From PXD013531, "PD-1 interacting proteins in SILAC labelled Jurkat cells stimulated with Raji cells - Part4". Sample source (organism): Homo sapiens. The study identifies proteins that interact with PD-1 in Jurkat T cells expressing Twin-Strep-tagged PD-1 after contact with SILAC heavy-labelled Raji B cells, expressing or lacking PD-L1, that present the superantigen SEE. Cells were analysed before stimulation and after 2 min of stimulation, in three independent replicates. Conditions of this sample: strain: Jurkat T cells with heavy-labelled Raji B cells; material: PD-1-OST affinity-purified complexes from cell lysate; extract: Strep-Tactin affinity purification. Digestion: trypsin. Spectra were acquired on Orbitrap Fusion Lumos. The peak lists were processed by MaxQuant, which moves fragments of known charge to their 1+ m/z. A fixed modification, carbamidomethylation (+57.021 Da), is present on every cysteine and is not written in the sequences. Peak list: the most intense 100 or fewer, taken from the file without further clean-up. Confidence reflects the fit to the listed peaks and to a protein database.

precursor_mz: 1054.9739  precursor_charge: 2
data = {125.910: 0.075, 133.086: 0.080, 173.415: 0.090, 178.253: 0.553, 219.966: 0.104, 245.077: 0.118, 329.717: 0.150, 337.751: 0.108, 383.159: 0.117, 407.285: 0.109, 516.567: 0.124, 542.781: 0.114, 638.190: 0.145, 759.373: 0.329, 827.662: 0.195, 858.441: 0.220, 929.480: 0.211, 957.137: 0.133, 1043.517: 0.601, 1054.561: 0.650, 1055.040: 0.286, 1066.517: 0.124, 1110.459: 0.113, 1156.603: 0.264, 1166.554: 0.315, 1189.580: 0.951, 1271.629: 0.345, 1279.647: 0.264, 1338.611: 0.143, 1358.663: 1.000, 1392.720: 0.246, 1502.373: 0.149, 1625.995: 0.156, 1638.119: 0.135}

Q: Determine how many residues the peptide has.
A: The peptide has 18 residues.

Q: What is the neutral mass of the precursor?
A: Taking the proton mass 1.00728 off the m/z and then multiplying by 2 gives 2107.933 Da.

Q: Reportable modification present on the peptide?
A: Yes, the peptide has a heavy SILAC label on R18.

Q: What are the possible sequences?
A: DEYDDLSDLNAVQMESVR(+10.01) (confident)

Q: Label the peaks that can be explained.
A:
ion	m/z
y(6)	759.373
y(7)	858.441
y(8)	929.480
y(9)	1043.517
y(10)	1156.603
y(11)	1271.629
y(12)	1358.663
b(2)	245.077
b(5)	638.190

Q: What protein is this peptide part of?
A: Membrane-associated progesterone receptor component 2 (PGRMC2, O15173), residues 167 to 184.

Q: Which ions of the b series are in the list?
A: b2 and b5.

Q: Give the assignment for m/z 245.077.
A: Ion: b(2). m/z: 245.077. Corresponds to the first 2 residues (DE), charge 1+.